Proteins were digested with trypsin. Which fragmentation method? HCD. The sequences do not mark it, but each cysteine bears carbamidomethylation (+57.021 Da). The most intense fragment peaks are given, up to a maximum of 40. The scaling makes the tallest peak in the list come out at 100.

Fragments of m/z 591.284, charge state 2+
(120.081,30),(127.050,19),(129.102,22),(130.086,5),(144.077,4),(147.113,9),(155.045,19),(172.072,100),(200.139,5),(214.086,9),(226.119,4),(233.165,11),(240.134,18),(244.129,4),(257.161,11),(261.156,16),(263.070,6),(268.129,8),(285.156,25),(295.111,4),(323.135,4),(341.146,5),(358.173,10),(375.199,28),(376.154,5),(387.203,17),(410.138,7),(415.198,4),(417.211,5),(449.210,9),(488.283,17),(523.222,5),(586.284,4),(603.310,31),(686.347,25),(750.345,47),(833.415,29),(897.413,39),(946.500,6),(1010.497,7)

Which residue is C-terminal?
Lysine, K.

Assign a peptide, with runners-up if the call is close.
1. GNLFM[Oxidation]DINNK [near certain]

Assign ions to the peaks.
120.08 [imm(F)] | 129.10 [y1-18] | 130.09 [y1-17] | 144.08 [a2] | 147.11 [y1] | 155.05 [b2-17] | 172.07 [b2] | 244.13 [y2-17] | 257.16 [a3] | 261.16 [y2] | 263.07 [M[Oxidation]D internal] | 268.13 [b3-17] | 285.16 [b3] | 295.11 [FM[Oxidation] internal] | 358.17 [y3-17] | 375.20 [y3] | 376.15 [M[Oxidation]DI internal] | 410.14 [FM[Oxidation]D internal] | 415.20 [b4-17] | 417.21 [y7-64(2+)] | 449.21 [y7(2+)] | 488.28 [y4] | 523.22 [LFM[Oxidation]D internal] | 586.28 [y5-17] | 603.31 [y5] | 686.35 [y6-64] | 750.35 [y6] | 833.42 [y7-64] | 897.41 [y7] | 946.50 [y8-64] | 1010.50 [y8]